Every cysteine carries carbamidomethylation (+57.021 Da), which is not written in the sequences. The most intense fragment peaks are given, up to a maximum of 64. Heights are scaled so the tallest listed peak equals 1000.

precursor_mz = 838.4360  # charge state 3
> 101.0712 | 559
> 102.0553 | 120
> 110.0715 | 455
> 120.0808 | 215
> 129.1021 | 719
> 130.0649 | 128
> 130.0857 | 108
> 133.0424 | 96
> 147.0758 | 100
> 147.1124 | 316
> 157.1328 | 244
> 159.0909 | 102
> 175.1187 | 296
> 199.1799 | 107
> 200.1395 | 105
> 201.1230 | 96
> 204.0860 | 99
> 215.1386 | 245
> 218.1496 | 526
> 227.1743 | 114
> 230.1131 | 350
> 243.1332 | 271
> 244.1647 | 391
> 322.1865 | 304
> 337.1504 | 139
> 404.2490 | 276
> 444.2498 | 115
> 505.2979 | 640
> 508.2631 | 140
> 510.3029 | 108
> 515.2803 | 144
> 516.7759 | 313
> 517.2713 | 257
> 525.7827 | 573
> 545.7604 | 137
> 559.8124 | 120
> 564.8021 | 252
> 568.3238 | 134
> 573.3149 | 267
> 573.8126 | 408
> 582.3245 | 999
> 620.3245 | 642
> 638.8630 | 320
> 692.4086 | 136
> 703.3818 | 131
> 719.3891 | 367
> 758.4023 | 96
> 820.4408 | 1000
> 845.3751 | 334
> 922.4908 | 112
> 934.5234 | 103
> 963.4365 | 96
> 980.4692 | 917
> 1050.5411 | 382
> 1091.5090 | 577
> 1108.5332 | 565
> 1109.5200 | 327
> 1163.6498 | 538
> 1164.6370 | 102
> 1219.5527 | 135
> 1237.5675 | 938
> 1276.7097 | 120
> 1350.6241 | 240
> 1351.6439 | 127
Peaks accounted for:
* 147.11 = y1
* 218.15 = y2
* 404.25 = y4
* 505.30 = y5
* 620.32 = y6
* 719.39 = y7
* 820.44 = y8
* 980.47 = y9
* 1108.53 = y10
* 1237.57 = y11
* 322.19 = b3
* 692.41 = b6
* 922.49 = b8
* 1050.54 = b9
* 525.78 = b9^2+
* 1163.65 = b10
* 582.32 = b10^2+
* 1276.71 = b11
* 638.86 = b11^2+
* 703.38 = b12^2+
* 129.10 = y1-18
* 130.09 = y1-17
* 200.14 = y2-18
* 201.12 = y2-17
* 963.44 = y9-17
* 1091.51 = y10-17
* 545.76 = y10-18^2+
* 1219.55 = y11-18
* 516.78 = b9-18^2+
* 517.27 = b9-17^2+
* 573.31 = b10-18^2+
* 573.81 = b10-17^2+
* 758.40 = b13-18^2+
* 157.13 = a2
* 199.18 = internal-LL-28
* 215.14 = internal-EL-28
* 227.17 = internal-LL
* 230.11 = internal-TQ
* 243.13 = internal-EL
* 101.07 = Imm-Q
* 102.06 = Imm-E
* 110.07 = Imm-H
* 133.04 = Imm-C(cam)
Putative IDs: {"ALHKELETQLLEQCTVDTSVAK": 0.99}
PTMs: only the fixed ones
Precursor mass error: +0.7 ppm
Explained intensity: 81%
Bond coverage: 15 of 21
Source protein: Actin-related protein 10 (ACTR10, Q9NZ32)
Protein positions: 170-191
Taxon: Homo sapiens
Observed mass: 2512.286 Da

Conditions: Source species: Homo sapiens. Conditions of this sample: material: ejaculated spermatozoa. The protease used was trypsin. Fragmentation: HCD.